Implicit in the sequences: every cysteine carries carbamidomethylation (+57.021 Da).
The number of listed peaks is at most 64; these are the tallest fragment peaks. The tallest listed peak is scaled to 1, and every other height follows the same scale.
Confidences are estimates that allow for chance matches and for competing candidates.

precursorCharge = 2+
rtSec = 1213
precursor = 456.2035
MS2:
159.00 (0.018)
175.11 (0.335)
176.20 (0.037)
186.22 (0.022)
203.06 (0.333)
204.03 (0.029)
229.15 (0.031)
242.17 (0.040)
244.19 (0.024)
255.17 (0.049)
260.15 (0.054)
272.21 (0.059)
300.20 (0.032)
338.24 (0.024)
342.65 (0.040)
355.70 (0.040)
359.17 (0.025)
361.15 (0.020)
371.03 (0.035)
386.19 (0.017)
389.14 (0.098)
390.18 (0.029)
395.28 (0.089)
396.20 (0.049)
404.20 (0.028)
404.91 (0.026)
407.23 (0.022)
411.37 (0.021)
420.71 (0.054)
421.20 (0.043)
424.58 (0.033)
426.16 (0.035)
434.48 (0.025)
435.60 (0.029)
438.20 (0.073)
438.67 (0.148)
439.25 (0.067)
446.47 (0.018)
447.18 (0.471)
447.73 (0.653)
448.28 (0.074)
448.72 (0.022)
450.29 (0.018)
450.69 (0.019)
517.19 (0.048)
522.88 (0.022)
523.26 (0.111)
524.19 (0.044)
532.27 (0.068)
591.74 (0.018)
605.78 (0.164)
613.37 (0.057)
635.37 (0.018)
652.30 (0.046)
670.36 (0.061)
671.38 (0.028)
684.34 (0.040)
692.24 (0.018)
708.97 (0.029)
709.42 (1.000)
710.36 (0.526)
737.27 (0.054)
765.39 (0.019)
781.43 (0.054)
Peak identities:
m/z 338.24: y2 +YR
m/z 395.28: y3 +G
m/z 523.26: y4 +Q
m/z 652.30: y5 +E
m/z 709.42: y6 +G
m/z 203.06: b2 +AM
m/z 260.15: b3 +G
m/z 389.14: b4 +E
m/z 517.19: b5 +Q
m/z 737.27: b7 +GY
m/z 242.17: b3-H2O
m/z 361.15: a4
m/z 175.11: y1 or a2
m/z 447.18: parent-H2O++
m/z 390.18: b4 isotope
m/z 524.19: y4 isotope
m/z 710.36: y6 isotope
Candidate peptides:
  AMGEQGYR, probability 0.99
Mods: none
Calculated monoisotopic mass: 910.3967 Da
Precursor mass error: -4.7 ppm
Explained intensity: 57%
Backbone bonds with an ion: 6 of 7
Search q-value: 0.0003
Organism: Prymnesium parvum

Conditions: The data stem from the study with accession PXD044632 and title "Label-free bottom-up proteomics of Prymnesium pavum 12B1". The biological source of the sample is Prymnesium parvum. Digested with trypsin. Fragment spectra were generated by CID and measured on Orbitrap Fusion. Fragments were measured at unit resolution, so match them within 0.5 m/z.